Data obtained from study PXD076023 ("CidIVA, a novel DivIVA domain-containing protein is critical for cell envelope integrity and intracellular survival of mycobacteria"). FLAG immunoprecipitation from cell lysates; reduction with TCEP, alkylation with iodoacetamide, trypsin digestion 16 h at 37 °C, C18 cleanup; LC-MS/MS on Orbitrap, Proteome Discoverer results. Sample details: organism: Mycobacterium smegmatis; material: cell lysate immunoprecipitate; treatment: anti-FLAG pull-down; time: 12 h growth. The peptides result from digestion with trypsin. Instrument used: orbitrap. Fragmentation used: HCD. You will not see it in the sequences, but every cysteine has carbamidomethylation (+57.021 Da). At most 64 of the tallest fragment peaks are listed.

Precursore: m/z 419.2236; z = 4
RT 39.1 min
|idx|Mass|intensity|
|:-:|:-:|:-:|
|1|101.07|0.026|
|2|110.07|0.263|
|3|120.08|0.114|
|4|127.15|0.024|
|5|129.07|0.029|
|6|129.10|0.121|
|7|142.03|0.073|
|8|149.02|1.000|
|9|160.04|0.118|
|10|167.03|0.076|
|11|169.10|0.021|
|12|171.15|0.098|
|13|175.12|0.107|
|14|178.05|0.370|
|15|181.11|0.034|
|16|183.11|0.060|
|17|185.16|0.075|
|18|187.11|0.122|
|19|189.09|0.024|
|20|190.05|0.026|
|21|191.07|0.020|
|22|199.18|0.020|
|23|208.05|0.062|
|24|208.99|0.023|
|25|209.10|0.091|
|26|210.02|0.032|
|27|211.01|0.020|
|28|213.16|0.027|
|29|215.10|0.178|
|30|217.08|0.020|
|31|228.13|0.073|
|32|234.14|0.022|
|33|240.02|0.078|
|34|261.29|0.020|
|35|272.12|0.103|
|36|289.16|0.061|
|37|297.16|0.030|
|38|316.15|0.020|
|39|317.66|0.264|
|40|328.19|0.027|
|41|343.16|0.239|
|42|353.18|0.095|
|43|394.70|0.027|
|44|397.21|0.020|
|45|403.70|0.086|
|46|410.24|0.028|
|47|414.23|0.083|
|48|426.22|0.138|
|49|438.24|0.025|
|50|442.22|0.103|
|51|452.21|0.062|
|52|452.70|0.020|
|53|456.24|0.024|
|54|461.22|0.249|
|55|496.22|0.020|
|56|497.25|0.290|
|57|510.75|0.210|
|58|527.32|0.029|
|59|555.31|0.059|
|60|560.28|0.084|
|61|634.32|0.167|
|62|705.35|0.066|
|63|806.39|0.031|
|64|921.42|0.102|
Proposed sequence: AGVDVLVVDTAHAHNR
Est. probability: 99%
Mods: none | Theoretical neutral mass: 1672.8645 Da | Error: +0.5 ppm | Matched intensity: 59% | Bond coverage: 14 of 15 | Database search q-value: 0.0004 | Precursor neutral mass: 1672.865 Da | Residues whose order the peaks leave open: A1-G2
Assignments: 101.07 (a2) | 110.07 (imm(H)) | 129.07 (b2) | 175.12 (y1) | 181.11 (int(AH-CO)) | 185.16 (int(VL-CO)) | 187.11 (int(VD-CO)) | 189.09 (int(DT-CO)) | 209.10 (int(AH)) | 213.16 (int(VL)) | 215.10 (int(VD)) | 217.08 (int(DT)) | 228.13 (b3) | 272.12 (int(GVD)) | 289.16 (y2) | 316.15 (int(VDT)) | 317.66 (y5++) | 328.19 (int(DVL)) | 343.16 (b4) | 353.18 (y6++) | 394.70 (y7-H2O++) | 403.70 (y7++) | 414.23 (a5) | 426.22 (y3) | 442.22 (b5) | 452.21 (y8-H2O++) | 452.70 (y8-NH3++) | 461.22 (y8++) | 497.25 (y4) | 510.75 (y9++) | 555.31 (b6) | 560.28 (y10++) | 634.32 (y5) | 705.35 (y6) | 806.39 (y7) | 921.42 (y8)